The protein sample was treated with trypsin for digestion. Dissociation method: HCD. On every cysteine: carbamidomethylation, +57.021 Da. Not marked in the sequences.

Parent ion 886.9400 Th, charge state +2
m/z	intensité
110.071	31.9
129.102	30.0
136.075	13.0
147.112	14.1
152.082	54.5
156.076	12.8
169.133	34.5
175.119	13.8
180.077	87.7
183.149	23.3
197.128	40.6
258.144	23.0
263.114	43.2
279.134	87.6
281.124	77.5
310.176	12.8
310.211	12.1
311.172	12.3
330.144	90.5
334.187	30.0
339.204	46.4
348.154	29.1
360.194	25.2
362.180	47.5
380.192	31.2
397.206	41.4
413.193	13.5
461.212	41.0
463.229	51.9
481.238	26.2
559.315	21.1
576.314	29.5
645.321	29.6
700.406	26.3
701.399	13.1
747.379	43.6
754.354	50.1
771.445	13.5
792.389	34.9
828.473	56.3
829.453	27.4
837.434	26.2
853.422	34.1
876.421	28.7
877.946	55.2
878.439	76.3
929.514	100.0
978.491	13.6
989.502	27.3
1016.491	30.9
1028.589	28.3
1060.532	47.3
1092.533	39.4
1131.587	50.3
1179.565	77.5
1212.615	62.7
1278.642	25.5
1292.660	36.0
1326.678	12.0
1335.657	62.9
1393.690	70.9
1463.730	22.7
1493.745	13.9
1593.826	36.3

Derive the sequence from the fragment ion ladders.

Converting the precursor at m/z 886.9400 (2+) to neutral mass gives 1771.865 Da.

Reading the y ions from the C-terminus, with water plus a proton (19.018) as the start:
y1 147.112: +128.094 = K
y2 310.176: +163.064 = Y
y3 397.206: +87.030 = S
y5 645.321: +248.115 = possibly F + T (order not shown)
y6 792.389: +147.068 = F
y8 978.491: +186.102 = possibly S + V (order not shown)
y9 1092.533: +114.042 = N
y10 1179.565: +87.032 = S
y11 1292.660: +113.095 = L/I
y12 1393.690: +101.030 = T
y14 1593.826: +200.136 = possibly L/I + S, or T + V (order not shown)
The last y ion falls 179.05 short of MH+, which corresponds to H with the terminal +42.01

The b ladder begins at 1.007 (a proton) and is read from the N-terminus:
b1 180.077: +179.070 = H with the terminal +42.01
b2 281.124: +101.047 = T
b3 380.192: +99.068 = V
b4 481.238: +101.046 = T
b 1463.730: +982.492 = an unassigned stretch
From: last b ion; to: whole peptide (MH+ - H2O); difference: 291.13 = possibly Q + Y (order not shown)

Reading, N- to C-terminus: (ac)-HTVTLSN<gap 186.102>F<gap 248.115>SYK (unresolved stretches are given as masses). Mass does not tell L from I, so L stands for either.

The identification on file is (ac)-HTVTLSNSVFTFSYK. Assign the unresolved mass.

Gap 186.102 -> SV (186.100)
Gap 248.115 -> TF (248.116)
Calculated mass 1771.878 Da; observed 1771.865 Da.

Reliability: 90%
Matched peaks: 110.071 = imm. H, 129.102 = y1-18, 136.075 = imm. Y, 147.112 = y1, 152.082 = a1, 180.077 = b1, 263.114 = b2-18, 281.124 = b2, 310.176 = y2, 362.180 = b3-18, 380.192 = b3, 397.206 = y3, 463.229 = b4-18, 481.238 = b4, 576.314 = b5-18, 645.321 = y5, 792.389 = y6, 877.946 = precursor-18^2, 878.439 = precursor-17^2, 978.491 = y8, 1092.533 = y9, 1179.565 = y10, 1292.660 = y11, 1393.690 = y12, 1463.730 = b13, 1593.826 = y14